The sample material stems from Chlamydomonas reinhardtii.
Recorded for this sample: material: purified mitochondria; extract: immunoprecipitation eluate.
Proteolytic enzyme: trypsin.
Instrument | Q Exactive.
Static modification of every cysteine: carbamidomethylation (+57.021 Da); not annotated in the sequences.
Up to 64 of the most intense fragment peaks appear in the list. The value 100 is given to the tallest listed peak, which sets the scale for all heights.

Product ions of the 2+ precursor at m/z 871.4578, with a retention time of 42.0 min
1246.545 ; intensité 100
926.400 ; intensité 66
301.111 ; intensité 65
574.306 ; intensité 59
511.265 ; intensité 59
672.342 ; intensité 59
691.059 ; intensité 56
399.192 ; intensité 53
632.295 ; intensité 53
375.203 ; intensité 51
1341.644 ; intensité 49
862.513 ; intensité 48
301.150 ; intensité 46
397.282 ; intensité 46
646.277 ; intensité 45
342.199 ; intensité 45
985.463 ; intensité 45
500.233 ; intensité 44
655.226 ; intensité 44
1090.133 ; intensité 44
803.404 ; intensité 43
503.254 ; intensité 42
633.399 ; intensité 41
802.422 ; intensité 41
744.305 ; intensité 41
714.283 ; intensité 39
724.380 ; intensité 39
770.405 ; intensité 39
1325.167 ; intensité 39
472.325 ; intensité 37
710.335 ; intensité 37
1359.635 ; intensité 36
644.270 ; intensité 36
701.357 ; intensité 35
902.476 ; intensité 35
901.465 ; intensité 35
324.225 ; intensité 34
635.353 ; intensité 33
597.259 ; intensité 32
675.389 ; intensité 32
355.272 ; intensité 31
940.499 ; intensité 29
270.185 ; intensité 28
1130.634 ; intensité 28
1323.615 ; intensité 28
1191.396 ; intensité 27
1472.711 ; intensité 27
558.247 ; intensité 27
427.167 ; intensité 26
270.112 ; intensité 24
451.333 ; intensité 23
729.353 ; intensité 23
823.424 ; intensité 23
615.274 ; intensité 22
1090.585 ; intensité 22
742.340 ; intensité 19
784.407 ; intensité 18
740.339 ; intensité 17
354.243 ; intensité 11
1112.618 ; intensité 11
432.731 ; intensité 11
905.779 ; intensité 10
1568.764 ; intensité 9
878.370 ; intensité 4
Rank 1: GLVLIDDDVGLEQEAR
Certainty: 0.99
Chemical formula: C74H124N20O28 | Monoisotopic mass: 1740.8894 Da | Precursor mass error: +6.7 ppm | Explained intensity: 27% | Source protein: Uncharacterized protein (CHLRE_06g278136v5, A0A2K3DNY2) | Taxon: Chlamydomonas reinhardtii | Observed mass: 1740.901 Da | Residues whose order the peaks leave open: G1-V3, G10-L11, E14-R16
Peak annotations: 1246.55: y11; 632.30: y5; 375.20: y3; 1341.64: y12-H2O; 342.20: LID internal; 500.23: y9-NH3++; 503.25: y4; 1359.64: y12; 902.48: y8 isotope; 901.47: y8; 940.50: b9; 270.19: b3; 1472.71: y13; 823.42: b8-H2O; 615.27: y5-NH3